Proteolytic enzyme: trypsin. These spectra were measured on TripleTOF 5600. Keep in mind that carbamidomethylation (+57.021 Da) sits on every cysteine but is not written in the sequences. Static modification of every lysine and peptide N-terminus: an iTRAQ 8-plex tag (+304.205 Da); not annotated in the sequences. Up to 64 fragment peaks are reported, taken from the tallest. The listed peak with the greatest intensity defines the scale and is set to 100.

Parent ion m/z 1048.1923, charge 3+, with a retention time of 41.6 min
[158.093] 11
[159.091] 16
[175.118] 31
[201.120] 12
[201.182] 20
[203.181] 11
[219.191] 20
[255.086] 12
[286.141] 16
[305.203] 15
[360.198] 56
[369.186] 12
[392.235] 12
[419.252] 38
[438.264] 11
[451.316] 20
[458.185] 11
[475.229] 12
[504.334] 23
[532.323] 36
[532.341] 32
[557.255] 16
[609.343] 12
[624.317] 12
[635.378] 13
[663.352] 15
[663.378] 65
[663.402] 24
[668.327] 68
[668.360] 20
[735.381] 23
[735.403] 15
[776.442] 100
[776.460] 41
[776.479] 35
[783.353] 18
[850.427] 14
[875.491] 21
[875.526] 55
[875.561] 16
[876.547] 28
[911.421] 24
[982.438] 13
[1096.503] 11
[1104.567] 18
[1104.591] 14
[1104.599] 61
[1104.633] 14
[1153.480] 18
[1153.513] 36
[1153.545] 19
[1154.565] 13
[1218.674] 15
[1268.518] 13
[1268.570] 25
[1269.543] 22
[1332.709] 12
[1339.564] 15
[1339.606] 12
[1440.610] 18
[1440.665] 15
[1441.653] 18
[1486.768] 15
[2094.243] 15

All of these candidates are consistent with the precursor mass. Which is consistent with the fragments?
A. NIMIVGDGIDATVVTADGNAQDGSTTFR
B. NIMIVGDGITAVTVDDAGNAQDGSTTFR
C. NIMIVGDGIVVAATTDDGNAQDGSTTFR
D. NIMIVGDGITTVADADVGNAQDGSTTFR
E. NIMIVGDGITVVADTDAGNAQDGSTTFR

NIMIVGDGIDATVVTADGNAQDGSTTFR, candidate A. Per candidate, the matched b and y ions number 16 for A, 13 for B, 13 for C, 12 for D and 14 for E.

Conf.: 0.99
Annotated peaks: 158.093 = y1-NH3, 175.118 = y1, 286.141 = int. DGI, 419.252 = b1, 532.341 = b2, 635.378 = a3, 663.378 = b3, 668.327 = y6, 776.460 = b4, 783.353 = y7, 875.526 = b5, 911.421 = y8, 1096.503 = y10, 1104.599 = b8, 1153.513 = y11, 1268.570 = y12, 1332.709 = b10, 1339.606 = y13, 1440.610 = y14, 1486.768 = b12-H2O